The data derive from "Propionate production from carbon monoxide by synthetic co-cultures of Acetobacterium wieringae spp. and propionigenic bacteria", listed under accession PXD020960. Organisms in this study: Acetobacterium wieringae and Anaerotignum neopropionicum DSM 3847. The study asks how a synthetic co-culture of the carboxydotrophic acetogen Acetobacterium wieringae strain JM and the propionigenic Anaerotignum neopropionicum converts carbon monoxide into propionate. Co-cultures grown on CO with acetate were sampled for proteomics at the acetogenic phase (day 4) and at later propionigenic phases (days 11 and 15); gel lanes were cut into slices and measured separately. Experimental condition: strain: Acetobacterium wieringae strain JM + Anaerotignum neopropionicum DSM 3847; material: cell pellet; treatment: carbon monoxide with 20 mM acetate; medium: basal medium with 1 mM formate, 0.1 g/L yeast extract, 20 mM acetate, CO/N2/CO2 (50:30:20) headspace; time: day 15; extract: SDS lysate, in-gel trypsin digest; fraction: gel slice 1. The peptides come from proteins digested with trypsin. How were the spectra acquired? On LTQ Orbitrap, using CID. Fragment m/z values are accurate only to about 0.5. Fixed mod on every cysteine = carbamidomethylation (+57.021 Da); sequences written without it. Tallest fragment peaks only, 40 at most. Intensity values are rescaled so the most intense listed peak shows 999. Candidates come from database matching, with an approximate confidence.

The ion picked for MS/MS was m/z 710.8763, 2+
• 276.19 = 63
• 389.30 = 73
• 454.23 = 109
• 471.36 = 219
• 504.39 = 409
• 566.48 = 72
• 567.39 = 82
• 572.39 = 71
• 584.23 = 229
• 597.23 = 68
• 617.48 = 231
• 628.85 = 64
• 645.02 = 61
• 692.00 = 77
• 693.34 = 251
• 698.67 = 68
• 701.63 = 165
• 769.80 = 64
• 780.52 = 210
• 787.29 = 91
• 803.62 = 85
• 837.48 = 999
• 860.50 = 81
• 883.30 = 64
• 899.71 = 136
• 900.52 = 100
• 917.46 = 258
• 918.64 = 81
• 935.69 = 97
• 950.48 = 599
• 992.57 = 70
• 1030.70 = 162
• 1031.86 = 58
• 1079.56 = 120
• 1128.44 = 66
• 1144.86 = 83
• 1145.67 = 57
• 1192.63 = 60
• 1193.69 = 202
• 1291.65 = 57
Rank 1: INNELGYIDITR (prob. 99%)
Chemical formula: C62H101N17O21
Theoretical neutral mass: 1419.7358 Da
Mass error: +1.6 ppm
Intensity explained: 68%
Species: Acetobacterium wieringae
Precursor neutral mass: 1419.738 Da
Residues the ladder does not order: I1-N2, T11-R12
Fragment annotation:
276.19: y2
389.30: y3
454.23: b4-NH3
471.36: b4
504.39: y4
566.48: b5-H2O
567.39: b5-NH3
584.23: b5
597.23: y10++
617.48: y5
780.52: y6
787.29: b7-NH3
837.48: y7
917.46: b8
918.64: b8 M+1
950.48: y8
1079.56: y9
1128.44: b10-NH3
1193.69: y10